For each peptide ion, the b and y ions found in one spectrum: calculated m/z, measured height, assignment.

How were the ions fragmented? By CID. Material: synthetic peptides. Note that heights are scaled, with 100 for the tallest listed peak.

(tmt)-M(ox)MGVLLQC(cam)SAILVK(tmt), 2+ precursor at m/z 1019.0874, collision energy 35
376.276 100% y1
377.206 33% b1
475.344 33% y2
588.428 67% y3
664.336 33% b4
701.512 33% y4
772.549 17% y5
777.420 50% b5
859.581 33% y6
890.504 50% b6
1147.671 67% y8
1260.755 50% y9
1336.662 17% b10
1373.839 50% y10
1449.747 33% b11
1562.831 17% b12
1661.899 33% b13

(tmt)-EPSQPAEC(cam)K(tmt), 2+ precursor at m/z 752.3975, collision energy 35
359.213 49% b1
376.276 10% y1
417.223 4% y5++
456.266 2% b2
481.252 2% y6++
536.306 29% y2
543.298 9% b3
573.295 12% y8++
665.349 12% y3
671.356 36% b4
736.386 9% y4
833.439 90% y5
839.446 5% b6
961.497 5% y6
968.489 15% b7
1048.529 5% y7
1128.519 5% b8
1145.582 100% y8

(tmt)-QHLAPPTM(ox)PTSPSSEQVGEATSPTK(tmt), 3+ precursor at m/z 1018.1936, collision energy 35
358.229 5% b1
376.276 6% y1
477.323 2% y2
495.288 9% b2
561.302 3% b8++
574.376 37% y3
608.372 22% b3
609.829 7% b9++
623.846 1% y10++
660.353 2% b10++
661.408 27% y4
679.409 90% b4
703.869 2% b11++
762.456 28% y5
776.462 2% b5
823.925 15% y14++
833.493 27% y6
839.427 1% b14++
867.441 5% y15++
903.948 9% b15++
962.536 9% y7
966.492 25% y17++
967.978 20% b16++
974.562 6% b7
1019.557 3% y8
1040.009 2% y18++
1046.023 6% b18++
1110.544 24% b19++
1118.625 13% y9
1121.598 15% b8
1139.060 2% y20++
1146.062 26% b20++
1187.586 100% y21++
1196.586 14% b21++
1218.650 1% b9
1223.104 9% y22++
1240.102 4% b22++
1246.684 7% y10
1319.698 3% b10
1339.152 1% b24++
1375.727 3% y11
1406.730 5% b11
1462.759 2% y12
1549.791 1% y13
1646.844 10% y14
1733.875 2% y15
1806.889 1% b15
1931.976 2% y17